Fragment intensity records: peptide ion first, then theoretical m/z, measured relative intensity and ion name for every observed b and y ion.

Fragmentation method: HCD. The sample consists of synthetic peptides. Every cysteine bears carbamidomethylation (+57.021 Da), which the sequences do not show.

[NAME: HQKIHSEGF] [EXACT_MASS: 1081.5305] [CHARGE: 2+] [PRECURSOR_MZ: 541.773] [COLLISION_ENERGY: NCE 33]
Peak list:
166.09 = 0.46 (y(1))
223.11 = 0.24 (y(2))
266.12 = 0.65 (b(2))
322.68 = 0.22 (b(5)^2)
430.72 = 1.00 (b(7)^2)
459.23 = 0.63 (b(8)^2)
576.24 = 0.51 (y(5))
817.42 = 0.54 (y(7))
945.48 = 0.45 (y(8))

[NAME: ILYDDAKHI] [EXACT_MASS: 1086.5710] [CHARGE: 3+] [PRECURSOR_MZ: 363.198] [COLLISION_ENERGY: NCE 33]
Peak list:
132.10 = 0.07 (y(1))
227.18 = 0.05 (b(2))
234.65 = 0.10 (y(4)^2)
269.16 = 1.00 (y(2))
292.16 = 0.03 (y(5)^2)
349.68 = 0.04 (y(6)^2)
397.26 = 0.10 (y(3))
431.21 = 0.10 (y(7)^2)
468.29 = 0.10 (y(4))
487.75 = 0.01 (y(8)^2)
583.32 = 0.12 (y(5))
698.35 = 0.27 (y(6))
861.41 = 0.11 (y(7))

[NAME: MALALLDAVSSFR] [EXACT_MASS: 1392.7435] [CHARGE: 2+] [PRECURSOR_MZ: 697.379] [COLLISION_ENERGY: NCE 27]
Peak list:
175.12 = 0.03 (y(1))
203.08 = 0.37 (b(2))
316.17 = 0.47 (b(3))
322.19 = 0.04 (y(2))
387.21 = 0.46 (b(4))
409.22 = 0.12 (y(3))
496.25 = 0.30 (y(4))
500.29 = 0.27 (b(5))
595.32 = 0.17 (y(5))
596.34 = 0.05 (y(11)^2)
613.37 = 0.07 (b(6))
666.36 = 0.27 (y(6))
728.40 = 0.03 (b(7))
781.38 = 0.87 (y(7))
799.44 = 0.03 (b(8))
894.47 = 1.00 (y(8))
898.51 = 0.03 (b(9))
985.54 = 0.02 (b(10))
1007.55 = 0.68 (y(9))
1078.59 = 0.48 (y(10))
1191.67 = 0.15 (y(11))
1262.71 = 0.05 (y(12))

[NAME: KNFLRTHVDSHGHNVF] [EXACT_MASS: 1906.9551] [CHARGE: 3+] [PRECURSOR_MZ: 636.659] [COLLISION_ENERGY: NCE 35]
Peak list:
166.09 = 0.61 (y(1))
243.15 = 0.17 (b(2))
265.15 = 0.26 (y(2))
390.21 = 0.04 (b(3))
449.26 = 0.61 (b(7)^2)
498.79 = 0.30 (b(8)^2)
516.26 = 0.30 (y(4))
556.30 = 0.48 (b(9)^2)
599.82 = 0.13 (b(10)^2)
668.35 = 0.43 (b(11)^2)
696.86 = 1.00 (b(12)^2)
710.34 = 0.13 (y(6))
759.88 = 0.13 (y(13)^2)
760.45 = 0.04 (b(6))
765.39 = 0.48 (b(13)^2)
797.37 = 0.13 (y(7))
822.41 = 0.48 (b(14)^2)
833.42 = 0.26 (y(14)^2)
871.95 = 0.04 (b(15)^2)
890.44 = 0.30 (y(15)^2)
897.51 = 0.22 (b(7))
912.40 = 0.13 (y(8))
996.57 = 0.04 (b(8))
1011.46 = 0.09 (y(9))
1111.60 = 0.26 (b(9))